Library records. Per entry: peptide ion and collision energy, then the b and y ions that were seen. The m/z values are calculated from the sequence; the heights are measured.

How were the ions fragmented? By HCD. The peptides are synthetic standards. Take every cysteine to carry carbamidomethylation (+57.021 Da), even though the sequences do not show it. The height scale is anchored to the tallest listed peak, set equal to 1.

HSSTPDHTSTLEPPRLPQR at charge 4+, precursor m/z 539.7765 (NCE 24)
175.119 : 0.090 = y1
225.098 : 0.170 = b2
381.662 : 0.400 = b7(2+)
400.230 : 0.020 = y3
413.178 : 0.030 = b4
432.186 : 0.430 = b8(2+)
432.264 : 1.000 = y7(2+)
475.702 : 0.060 = b9(2+)
496.785 : 0.040 = y8(2+)
511.283 : 0.230 = y13(3+)
513.314 : 0.020 = y4
526.226 : 0.050 = b10(2+)
548.597 : 0.020 = b15(3+)
553.327 : 0.090 = y9(2+)
581.976 : 0.120 = y15(3+)
582.768 : 0.040 = b11(2+)
603.851 : 0.270 = y10(2+)
615.659 : 0.030 = y16(3+)
625.258 : 0.270 = b6
644.669 : 0.150 = y17(3+)
647.289 : 0.390 = b12(2+)
647.367 : 0.950 = y11(2+)
661.329 : 0.020 = b18(3+)
673.680 : 0.650 = y18(3+)
697.891 : 0.750 = y12(2+)
762.317 : 0.040 = b7
766.421 : 0.030 = y13(2+)
863.364 : 0.020 = b8
872.460 : 0.040 = y15(2+)

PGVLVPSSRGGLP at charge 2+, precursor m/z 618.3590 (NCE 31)
116.071 : 0.040 = y1
155.081 : 0.150 = b2
254.150 : 0.360 = b3
367.234 : 0.410 = b4
385.711 : 0.020 = y8(2+)
466.302 : 0.150 = b5
560.827 : 0.010 = b12(2+)
673.363 : 0.040 = y7
770.416 : 1.000 = y8
869.484 : 0.180 = y9
982.568 : 0.140 = y10
1081.636 : 0.020 = y11
1120.647 : 0.020 = b12
1138.658 : 0.040 = y12

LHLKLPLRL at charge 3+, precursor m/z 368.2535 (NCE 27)
246.668 : 0.090 = b4(2+)
249.674 : 0.460 = y4(2+)
251.150 : 0.400 = b2
288.203 : 0.040 = y2
303.210 : 0.110 = b5(2+)
306.216 : 0.020 = y5(2+)
351.737 : 0.010 = b6(2+)
364.234 : 0.200 = b3
370.263 : 0.030 = y6(2+)
401.287 : 0.180 = y3
426.805 : 0.050 = y7(2+)
492.329 : 0.120 = b4
495.335 : 0.220 = y8(2+)
498.340 : 1.000 = y4
605.413 : 0.050 = b5
611.424 : 0.130 = y5
739.519 : 0.080 = y6
852.603 : 0.020 = y7

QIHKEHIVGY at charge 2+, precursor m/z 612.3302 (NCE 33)
182.081 : 0.873 = y1
239.103 : 1.000 = y2
242.150 : 0.149 = b2
338.171 : 0.447 = y3
379.209 : 0.404 = b3
387.206 : 0.106 = b6(2+)
443.748 : 0.319 = b7(2+)
491.759 : 0.681 = y8(2+)
493.283 : 0.213 = b8(2+)
521.793 : 0.213 = b9(2+)
548.301 : 0.064 = y9(2+)
588.314 : 0.213 = y5
636.346 : 0.106 = b5
717.357 : 0.106 = y6
773.405 : 0.383 = b6
845.452 : 0.468 = y7
886.489 : 0.298 = b7
982.510 : 0.894 = y8